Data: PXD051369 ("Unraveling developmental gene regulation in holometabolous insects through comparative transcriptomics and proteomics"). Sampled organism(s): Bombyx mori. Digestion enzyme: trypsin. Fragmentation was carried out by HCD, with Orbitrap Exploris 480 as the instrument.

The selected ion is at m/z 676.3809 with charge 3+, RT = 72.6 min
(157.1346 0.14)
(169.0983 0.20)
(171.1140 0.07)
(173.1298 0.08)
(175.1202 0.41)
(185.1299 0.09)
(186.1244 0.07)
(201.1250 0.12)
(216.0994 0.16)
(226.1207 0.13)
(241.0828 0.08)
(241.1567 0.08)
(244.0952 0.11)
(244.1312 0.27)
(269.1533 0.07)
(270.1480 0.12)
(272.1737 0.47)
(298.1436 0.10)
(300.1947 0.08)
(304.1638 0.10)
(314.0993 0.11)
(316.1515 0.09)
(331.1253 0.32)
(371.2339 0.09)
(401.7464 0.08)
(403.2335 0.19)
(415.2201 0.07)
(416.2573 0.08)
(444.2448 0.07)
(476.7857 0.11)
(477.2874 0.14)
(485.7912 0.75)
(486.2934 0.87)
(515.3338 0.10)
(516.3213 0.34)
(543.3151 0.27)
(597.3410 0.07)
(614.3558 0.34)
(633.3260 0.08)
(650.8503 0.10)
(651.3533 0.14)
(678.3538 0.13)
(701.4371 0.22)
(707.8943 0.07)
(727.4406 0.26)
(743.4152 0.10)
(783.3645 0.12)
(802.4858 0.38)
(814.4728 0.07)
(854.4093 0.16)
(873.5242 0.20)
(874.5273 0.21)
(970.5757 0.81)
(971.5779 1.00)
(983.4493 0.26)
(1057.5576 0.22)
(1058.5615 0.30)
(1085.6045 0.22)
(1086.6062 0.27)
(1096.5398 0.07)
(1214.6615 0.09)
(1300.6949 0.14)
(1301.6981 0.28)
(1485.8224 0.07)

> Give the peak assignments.
157.1346 int. AI-CO
169.0983 int. PA
171.1140 int. VA
173.1298 int. SL-CO
175.1202 y1
185.1299 int. AI
201.1250 int. SL
216.0994 int. SQ
226.1207 b2-H2O
244.0952 int. QD
244.1312 b2
270.1480 int. PAT
298.1436 int. DSL-H2O
300.1947 int. SLV
304.1638 y2
316.1515 int. DSL
331.1253 int. SQD
371.2339 int. SLVA
401.7464 y6++
403.2335 y3
415.2201 int. DSLV
444.2448 b4
476.7857 y8-H2O++
485.7912 y8++
486.2934 y8++ iso1
516.3213 y4
543.3151 b5
614.3558 b6
650.8503 y11++
651.3533 y11++ iso1
701.4371 y5
727.4406 b7
802.4858 y6
814.4728 b8
873.5242 y7
874.5273 y7 iso1
970.5757 y8
971.5779 y8 iso1
1057.5576 b10
1085.6045 y9
1086.6062 y9 iso1
1300.6949 y11

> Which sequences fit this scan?
KDSLVAISQDPATK[+57.0215]IVER, high, 90%

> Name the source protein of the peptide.
Vitellogenin (VG, Q27309), residues 1058 to 1075 (not unique: other genes encoding it, 1).